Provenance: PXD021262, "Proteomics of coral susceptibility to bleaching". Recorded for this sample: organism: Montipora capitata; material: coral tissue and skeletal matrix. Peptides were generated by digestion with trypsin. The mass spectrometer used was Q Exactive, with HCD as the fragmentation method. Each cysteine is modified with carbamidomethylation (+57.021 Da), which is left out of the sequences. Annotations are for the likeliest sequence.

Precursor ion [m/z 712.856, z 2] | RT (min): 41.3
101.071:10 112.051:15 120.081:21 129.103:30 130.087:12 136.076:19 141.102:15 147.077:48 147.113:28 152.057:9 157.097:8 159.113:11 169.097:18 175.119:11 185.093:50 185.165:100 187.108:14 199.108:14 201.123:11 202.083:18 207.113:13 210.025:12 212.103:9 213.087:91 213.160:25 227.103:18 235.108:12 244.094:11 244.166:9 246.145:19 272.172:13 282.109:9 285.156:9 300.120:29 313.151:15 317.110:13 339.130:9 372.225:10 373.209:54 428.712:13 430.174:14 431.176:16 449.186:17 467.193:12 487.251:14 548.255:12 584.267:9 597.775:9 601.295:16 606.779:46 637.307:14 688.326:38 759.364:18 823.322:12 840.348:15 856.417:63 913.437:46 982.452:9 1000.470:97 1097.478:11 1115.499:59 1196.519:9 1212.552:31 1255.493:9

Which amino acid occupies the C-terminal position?
Lysine [K].

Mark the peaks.
147.113 y1 +K, 373.209 y3 +PE, 487.251 y4 +N, 601.295 y5 +N, 688.326 y6 +S, 759.364 y7 +A, 856.417 y8 +P, 428.712 y8 2+, 913.437 y9 +G, 1000.470 y10 +S, 1115.499 y11 +D, 1212.552 y12 +P, 606.779 y12 2+, 213.160 b2 +VI, 129.103 y1-H2O, 130.087 y1-NH3, 584.267 y5-NH3, 982.452 y10-H2O, 1097.478 y11-H2O, 597.775 y12-H2O 2+, 185.165 a2, 141.102 PA-CO internal, 169.097 PA internal, 185.093 PD-CO internal, 199.108 PE-CO internal, 202.083 SN internal, 212.103 NP internal, 213.087 PD internal, 227.103 PE internal, 282.109 PDS-H2O internal, 300.120 PDS internal, 313.151 SGPA internal

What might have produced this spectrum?
1) VIPDSGPASNNPEK [very high]

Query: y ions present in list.
y1, y3, y4, y5, y6, y7, y8, y9, y10, y11 and y12.